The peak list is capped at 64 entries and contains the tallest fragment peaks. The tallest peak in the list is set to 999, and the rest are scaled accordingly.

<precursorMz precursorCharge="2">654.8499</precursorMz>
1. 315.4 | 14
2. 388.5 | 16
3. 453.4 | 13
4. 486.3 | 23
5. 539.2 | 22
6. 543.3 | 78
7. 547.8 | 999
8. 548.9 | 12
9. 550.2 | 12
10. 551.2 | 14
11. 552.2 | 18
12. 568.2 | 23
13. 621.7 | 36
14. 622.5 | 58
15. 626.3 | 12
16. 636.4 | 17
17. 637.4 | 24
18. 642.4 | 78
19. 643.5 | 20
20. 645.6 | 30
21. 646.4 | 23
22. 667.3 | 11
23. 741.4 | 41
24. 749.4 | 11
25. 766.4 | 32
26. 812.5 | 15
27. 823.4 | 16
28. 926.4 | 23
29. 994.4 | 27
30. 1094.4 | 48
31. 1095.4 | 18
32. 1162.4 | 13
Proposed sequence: DVPANAVVGGNPAK
Chance of being right: 99%
Calculated monoisotopic mass: 1307.6834 Da
Mass error: +1.4 ppm
Bond coverage: 7 of 13
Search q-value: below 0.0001
Source protein: Maltose/galactoside acetyltransferase domain-containing protein (BEMITA_LOCUS12746, A0A9P0F6J6)
Residues: 175-188
Protein's organism: Bemisia tabaci
Measured neutral mass: 1307.685 Da
Peak assignments:
  486.3 y_5+
  543.3 y_6+
  547.8 y_12++
  568.2 b_6+
  642.4 y_7+
  643.5 y_7+ M+1
  667.3 b_7+
  741.4 y_8+
  766.4 b_8+
  823.4 b_9+
  926.4 y_10+
  994.4 b_11+
  1094.4 y_12+
  1095.4 y_12+ M+1

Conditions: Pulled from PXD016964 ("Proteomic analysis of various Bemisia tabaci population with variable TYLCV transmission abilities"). Biological source: Bemisia tabaci. Recorded for this sample: material: whole adult insects; medium: cotton seedlings. Enzymatic digestion was performed using trypsin. The peptides were measured on LTQ Orbitrap Velos. Fragment tolerance: 0.5 m/z.